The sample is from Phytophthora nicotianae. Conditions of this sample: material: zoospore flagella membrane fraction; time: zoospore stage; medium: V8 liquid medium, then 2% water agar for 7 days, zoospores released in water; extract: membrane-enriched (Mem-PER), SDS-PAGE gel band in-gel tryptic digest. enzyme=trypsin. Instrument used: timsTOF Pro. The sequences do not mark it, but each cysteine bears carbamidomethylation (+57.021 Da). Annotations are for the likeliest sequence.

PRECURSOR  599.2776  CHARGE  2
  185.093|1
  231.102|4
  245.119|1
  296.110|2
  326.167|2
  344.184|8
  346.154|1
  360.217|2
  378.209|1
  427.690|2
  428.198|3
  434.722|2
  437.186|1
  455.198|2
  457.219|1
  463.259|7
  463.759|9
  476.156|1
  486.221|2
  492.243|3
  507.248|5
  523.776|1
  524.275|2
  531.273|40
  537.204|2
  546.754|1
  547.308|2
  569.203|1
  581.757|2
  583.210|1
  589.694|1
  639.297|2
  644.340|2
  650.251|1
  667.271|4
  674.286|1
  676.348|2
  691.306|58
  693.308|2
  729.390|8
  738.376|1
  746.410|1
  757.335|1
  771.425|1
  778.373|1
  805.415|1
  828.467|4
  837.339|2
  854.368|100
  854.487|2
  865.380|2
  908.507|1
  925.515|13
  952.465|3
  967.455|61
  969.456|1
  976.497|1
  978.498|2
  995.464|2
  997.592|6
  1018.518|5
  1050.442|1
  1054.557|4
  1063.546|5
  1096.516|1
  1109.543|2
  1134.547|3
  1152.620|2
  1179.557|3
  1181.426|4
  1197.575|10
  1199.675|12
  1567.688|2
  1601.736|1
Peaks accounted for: b2 231.102 | b3 344.184 | y5(2+) 346.154 | y6(2+) 427.690 | internal IYC 437.186 | b4 507.248 | y4 531.273 | b5 667.271 | y5-NH3 674.286 | y5 691.306 | y6-NH3 837.339 | y6 854.368 | y7 967.455
Proposed sequence: TEIYCPVCR (confidence 99%)
Molecular formula: C50H80N14O16S2
Calculated monoisotopic mass: 1196.5318 Da
Mass error: +7.4 ppm
Explained intensity: 63%
Bonds covered: 4 of 8
Neutral mass: 1196.541 Da
Residues the ladder does not order: T1-E2, P6-R9